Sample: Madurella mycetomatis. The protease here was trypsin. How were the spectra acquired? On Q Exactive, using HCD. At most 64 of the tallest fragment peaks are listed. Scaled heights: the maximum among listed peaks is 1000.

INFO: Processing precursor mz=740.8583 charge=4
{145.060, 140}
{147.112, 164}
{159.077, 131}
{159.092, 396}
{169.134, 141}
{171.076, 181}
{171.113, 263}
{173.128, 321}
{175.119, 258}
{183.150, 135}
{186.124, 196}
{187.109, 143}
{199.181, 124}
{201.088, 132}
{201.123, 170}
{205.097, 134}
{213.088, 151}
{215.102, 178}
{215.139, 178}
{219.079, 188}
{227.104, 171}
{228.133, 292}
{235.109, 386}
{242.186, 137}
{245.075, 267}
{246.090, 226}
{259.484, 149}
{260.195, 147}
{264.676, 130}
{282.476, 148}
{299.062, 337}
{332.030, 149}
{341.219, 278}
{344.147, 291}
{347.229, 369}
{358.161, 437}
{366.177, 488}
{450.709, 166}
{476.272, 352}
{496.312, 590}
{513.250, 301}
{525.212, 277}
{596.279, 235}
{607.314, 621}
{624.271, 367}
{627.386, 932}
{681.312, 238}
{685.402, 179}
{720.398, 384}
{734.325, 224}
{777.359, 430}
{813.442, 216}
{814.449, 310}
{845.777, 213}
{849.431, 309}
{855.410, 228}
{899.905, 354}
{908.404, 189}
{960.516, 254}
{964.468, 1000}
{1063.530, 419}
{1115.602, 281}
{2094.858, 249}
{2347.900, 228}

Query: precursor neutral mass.
Take the m/z, subtract 1.00728, multiply what remains by 4, and you get 2959.404 Da.

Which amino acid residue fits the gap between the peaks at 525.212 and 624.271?
That is a gap of 99.059, so it matches valine (V) (residue mass 99.068).

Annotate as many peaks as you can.
147.112,y1
260.195,y2
347.229,y3
476.272,y4
607.314,y5
720.398,y6
849.431,y7
964.468,y8
1063.530,y9
145.060,b2
525.212,b5
624.271,b6
777.359,b15++
899.905,b17++
242.186,y2-H2O
596.279,a6
344.147,internal VDE
358.161,internal DEI

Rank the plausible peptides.
SGQDHVKGDKVDATDMNVVDEIMESLK
How sure: near certain, 99%